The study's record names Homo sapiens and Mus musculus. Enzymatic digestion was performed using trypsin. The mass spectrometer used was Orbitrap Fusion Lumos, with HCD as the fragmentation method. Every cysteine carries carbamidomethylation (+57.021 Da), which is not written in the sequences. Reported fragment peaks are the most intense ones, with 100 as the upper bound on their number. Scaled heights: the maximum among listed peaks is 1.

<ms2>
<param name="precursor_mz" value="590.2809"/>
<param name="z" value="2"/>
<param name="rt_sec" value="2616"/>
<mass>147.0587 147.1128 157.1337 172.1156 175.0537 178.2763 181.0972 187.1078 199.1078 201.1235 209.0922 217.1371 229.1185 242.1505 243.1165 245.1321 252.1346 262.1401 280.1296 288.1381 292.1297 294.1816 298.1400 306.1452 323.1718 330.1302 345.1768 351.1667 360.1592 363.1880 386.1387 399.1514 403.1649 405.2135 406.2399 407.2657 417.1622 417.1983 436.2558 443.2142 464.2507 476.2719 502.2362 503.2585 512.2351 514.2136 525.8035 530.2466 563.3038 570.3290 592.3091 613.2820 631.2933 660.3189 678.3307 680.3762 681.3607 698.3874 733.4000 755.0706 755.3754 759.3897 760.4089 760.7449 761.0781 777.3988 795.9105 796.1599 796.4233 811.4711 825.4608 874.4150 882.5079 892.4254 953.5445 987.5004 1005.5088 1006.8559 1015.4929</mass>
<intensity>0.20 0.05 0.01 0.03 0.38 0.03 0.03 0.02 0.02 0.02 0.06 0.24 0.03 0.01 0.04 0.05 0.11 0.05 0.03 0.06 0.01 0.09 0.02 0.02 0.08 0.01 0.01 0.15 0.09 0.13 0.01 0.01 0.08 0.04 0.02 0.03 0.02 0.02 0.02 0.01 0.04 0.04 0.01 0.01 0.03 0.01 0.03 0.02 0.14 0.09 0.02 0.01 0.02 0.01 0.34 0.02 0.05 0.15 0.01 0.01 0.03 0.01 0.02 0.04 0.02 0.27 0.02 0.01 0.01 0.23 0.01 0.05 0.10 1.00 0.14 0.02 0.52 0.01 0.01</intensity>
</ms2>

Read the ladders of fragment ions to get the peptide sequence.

With m/z 590.2809 and charge 2+, the precursor has a neutral mass of 1178.547 Da.

y series read C-terminus first; origin at water plus a proton (19.018):
y1 147.1128: +128.0950 = K
y2 262.1401: +115.0273 = D
y3 363.1880: +101.0479 = T
y4 476.2719: +113.0839 = L/I
y5 563.3038: +87.0319 = S
y6 678.3307: +115.0269 = D
y7 777.3988: +99.0681 = V
y8 892.4254: +115.0266 = D
y9 1005.5088: +113.0834 = L/I
The gap from the last y ion to the whole peptide (MH+) is 174.05, which corresponds to perhaps S + S

b series, N-terminal residue first, counted from a proton (1.007):
b(n) 175.0537: +174.0464 = perhaps S + S
b(n) 288.1381: +113.0844 = L/I
b(n) 403.1649: +115.0268 = D
b(n) 502.2362: +99.0713 = V

That gives [174.0464]LDVDSLTDK; these steps do not settle the rest. Leu and Ile weigh the same, so both are written L.

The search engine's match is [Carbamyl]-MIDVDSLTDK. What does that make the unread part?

174.0464 Da is [Carbamyl]-M, whose residues add up to 174.046.
Total: 1178.549 Da calculated, 1178.547 Da from the precursor.

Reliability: 0.85
What each peak is: {"y1+": 147.1128, "y2+": 262.1401, "y3+": 363.1880, "y4+": 476.2719, "y5+": 563.3038, "y6+": 678.3307, "y7+": 777.3988, "y8+": 892.4254, "y9+": 1005.5088, "y9++": 503.2585, "b1+": 175.0537, "b2+": 288.1381, "b3+": 403.1649, "b4+": 502.2362, "y3-H2O+": 345.1768, "y6-H2O+": 660.3189, "y7-H2O+": 759.3897, "y8-H2O+": 874.4150, "y9-H2O+": 987.5004, "a1+": 147.0587, "int(SL)": 201.1235, "int(ID)": 229.1185, "int(DVD)": 330.1302, "int(DVDS)": 417.1622, "int(DSLT)": 417.1983, "int(IDVD)": 443.2142}